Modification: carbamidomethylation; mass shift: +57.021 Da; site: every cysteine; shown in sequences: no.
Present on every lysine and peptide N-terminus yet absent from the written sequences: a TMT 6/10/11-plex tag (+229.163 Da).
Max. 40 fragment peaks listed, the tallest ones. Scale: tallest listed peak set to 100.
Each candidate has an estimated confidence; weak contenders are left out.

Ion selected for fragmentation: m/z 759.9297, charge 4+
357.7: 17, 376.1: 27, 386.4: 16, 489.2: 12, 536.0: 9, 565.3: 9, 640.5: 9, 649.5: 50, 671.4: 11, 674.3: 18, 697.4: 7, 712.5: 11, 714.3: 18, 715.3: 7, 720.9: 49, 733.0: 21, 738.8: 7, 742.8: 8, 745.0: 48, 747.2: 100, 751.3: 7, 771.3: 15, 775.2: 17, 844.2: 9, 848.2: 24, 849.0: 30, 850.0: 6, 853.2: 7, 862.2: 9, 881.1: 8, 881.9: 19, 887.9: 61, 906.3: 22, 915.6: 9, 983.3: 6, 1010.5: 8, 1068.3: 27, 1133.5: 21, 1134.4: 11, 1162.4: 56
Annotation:
- 357.7: y4++
- 376.1: y1
- 386.4: y5++
- 489.2: y2
- 649.5: b9++
- 671.4: y10++
- 697.4: y4-NH3
- 714.3: y4
- 715.3: y4 iso1
- 745.0: y11++
- 771.3: y5
- 775.2: b12++
- 849.0: b13++
- 887.9: b14-H2O++
- 1010.5: b16++
- 1068.3: b17++
- 1133.5: b18++
- 1162.4: b19++
First choice: LTVLREDQLPPGFPNIDMGPQLK - good
Mods: only the fixed ones
Molecular formula: C132[13C]8H228N32[15N]2O38S
Calculated monoisotopic mass: 3035.6884 Da
Bonds covered: 9 of 22
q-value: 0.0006
Protein: Receptor-type tyrosine-protein phosphatase S (Ptprs, B0V2N1)
Taxon: Mus musculus
Measured neutral mass: 3035.690 Da

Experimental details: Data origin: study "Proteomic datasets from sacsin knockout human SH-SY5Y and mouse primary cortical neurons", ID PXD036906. Derived from Mus musculus. Digestion protease: trypsin. Ions fragmented via CID. MS2 resolution: low (0.5 m/z tolerance).